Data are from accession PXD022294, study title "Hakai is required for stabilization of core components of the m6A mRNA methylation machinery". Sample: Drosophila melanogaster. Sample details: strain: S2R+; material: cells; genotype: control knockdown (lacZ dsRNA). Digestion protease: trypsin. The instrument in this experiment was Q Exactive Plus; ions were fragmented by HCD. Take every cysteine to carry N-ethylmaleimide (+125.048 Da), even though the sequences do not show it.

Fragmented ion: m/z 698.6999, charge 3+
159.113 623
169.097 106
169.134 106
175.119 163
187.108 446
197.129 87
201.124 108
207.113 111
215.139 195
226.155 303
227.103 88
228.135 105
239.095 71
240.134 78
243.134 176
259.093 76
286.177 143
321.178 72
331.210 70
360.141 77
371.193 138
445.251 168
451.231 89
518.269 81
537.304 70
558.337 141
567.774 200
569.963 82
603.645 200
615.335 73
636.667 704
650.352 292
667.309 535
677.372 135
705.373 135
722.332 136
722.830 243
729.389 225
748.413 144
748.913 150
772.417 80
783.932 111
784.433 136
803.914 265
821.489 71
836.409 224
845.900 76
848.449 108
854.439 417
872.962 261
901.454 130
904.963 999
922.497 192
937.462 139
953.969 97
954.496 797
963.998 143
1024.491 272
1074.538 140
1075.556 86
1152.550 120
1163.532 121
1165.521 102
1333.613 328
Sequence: SVVTTSQVKEERDIM(+15.99)SIR
Reliability: 90%
Mods: oxidation on M15 | Chemical formula: C86H152N26O32S | Calculated mass: 2093.0787 Da | Mass error: -0.4 ppm | Matched intensity: 44% | Protein: non-specific serine/threonine protein kinase (sti, M9PI41) | Order taken from the database: S1-V2, S6-E10, E11-I17
What each peak is:
mz,ion
159.113,a2
169.097,b2-H2O
175.119,y1
187.108,b2
286.177,b3
518.269,y8++
603.645,y15+++
636.667,y16+++
677.372,precursor-CH4SO+++
803.914,y13++
854.439,y14++
872.962,y15-CH4SO++
904.963,y15++
922.497,y16-CH4SO++
954.496,y16++